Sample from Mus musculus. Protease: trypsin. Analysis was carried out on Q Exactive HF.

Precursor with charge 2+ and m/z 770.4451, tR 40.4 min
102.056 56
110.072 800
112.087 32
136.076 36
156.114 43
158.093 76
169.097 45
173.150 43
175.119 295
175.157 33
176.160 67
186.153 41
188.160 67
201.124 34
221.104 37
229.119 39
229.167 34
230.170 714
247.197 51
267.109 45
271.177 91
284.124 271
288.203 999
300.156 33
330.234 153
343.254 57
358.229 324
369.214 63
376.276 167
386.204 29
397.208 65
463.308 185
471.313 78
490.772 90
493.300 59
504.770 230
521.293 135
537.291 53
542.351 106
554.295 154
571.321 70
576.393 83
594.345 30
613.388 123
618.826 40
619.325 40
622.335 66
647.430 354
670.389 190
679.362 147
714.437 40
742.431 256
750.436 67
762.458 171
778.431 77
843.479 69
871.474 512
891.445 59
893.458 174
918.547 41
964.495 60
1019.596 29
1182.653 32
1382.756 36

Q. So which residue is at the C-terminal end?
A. Lysine (K).

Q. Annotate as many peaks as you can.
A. y1 (376.28), y2 (463.31), y3 (576.39), y4 (647.43), y5 (762.46), y7 (918.55), y8 (1019.60), y9 (1182.65), b1 (358.23), b2 (521.29), b3 (622.34), b4 (679.36), b5 (778.43), b6 (893.46), b7 (964.50), a1 (330.23), a2 (493.30), a3 (594.35), a5 (750.44), int. N[+0.9840]AI (300.16), immonium Y (136.08), tag ion (230.17)

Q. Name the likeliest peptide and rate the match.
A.
#1 [+229.1629]-QYTGVN[+0.9840]AISK[+229.1629] (99%)

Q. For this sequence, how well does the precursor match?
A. The error is +3.0 ppm, given a calculated m/z of 770.4428.

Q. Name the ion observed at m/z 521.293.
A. The peak at m/z 521.293 is b2: the first 2 residues (QY), charge 1+.